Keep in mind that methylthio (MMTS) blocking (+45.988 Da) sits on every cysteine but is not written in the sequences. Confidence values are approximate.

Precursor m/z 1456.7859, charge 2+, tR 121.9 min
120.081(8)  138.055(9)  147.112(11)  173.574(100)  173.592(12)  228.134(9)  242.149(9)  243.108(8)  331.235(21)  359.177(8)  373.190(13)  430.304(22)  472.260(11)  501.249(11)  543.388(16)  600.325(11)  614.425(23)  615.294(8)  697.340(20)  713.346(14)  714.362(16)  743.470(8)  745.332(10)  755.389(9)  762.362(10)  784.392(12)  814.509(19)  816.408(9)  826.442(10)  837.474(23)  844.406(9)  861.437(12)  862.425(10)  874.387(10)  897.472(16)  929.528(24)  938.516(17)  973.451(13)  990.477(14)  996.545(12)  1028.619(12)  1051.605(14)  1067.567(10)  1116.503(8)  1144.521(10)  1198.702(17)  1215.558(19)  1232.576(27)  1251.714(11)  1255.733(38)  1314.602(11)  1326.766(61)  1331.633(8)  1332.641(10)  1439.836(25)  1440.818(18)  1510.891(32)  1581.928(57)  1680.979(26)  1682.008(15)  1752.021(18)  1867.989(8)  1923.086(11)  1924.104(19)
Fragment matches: 147.112 = y1 +K | 331.235 = y3 +AL | 430.304 = y4 +V | 543.388 = y5 +L | 614.425 = y6 +A | 743.470 = y7 +E | 814.509 = y8 +A | 929.528 = y9 +D | 1198.702 = y12 +GLV | 1255.733 = y13 +G | 1326.766 = y14 +A | 1439.836 = y15 +I | 1510.891 = y16 +A | 1581.928 = y17 +A | 1680.979 = y18 +V | 1752.021 = y19 +A | 1923.086 = y21 +GN | 228.134 = b3 +VAG | 359.177 = b4 +M | 472.260 = b5 +L | 600.325 = b6 +Q | 714.362 = b7 +N | 861.437 = b8 +F | 990.477 = b9 +E | 1232.576 = b12 +GNA | 1331.633 = b13 +V | 697.340 = b7-NH3 | 844.406 = b8-NH3 | 973.451 = b9-NH3 | 1144.521 = b11-NH3 | 1215.558 = b12-NH3 | 1314.602 = b13-NH3 | 242.149 = LQ internal | 243.108 = QN internal | 373.190 = MLQ internal | 120.081 = immonium F | 1332.641 = b13 M+1 | 1924.104 = y21 M+1
Peptide call: VAGMLQNFEGNAVAAIAGGLVDAEALVALK, 99%
Elemental formula: C129H214N34O40S
Precursor mass error: +3.3 ppm
Bond coverage: 23 of 29
Protein match: NADH-ubiquinone oxidoreductase 75 kDa subunit, mitochondrial (Ndufs1, Q91VD9)
Protein positions: 326-355
Taxon: Mus musculus
Observed mass: 2911.557 Da
Residues whose order the peaks leave open: V1-G3, G10-N11, G19-V21, A28-L29

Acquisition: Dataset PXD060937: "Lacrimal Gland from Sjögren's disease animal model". The sample derives from Mus musculus. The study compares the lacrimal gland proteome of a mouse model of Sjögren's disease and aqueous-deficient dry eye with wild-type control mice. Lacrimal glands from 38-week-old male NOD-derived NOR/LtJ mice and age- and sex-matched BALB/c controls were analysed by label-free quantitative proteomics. The sample: material: lacrimal gland; strain: NOR/LtJ (NOD-derived); health: Sjögren's disease model (dry eye); time: 38 weeks of age; extract: urea lysate, S-Trap tryptic digest. Protease used: trypsin. The mass spectrometer used was Orbitrap Fusion ETD, with HCD as the fragmentation method.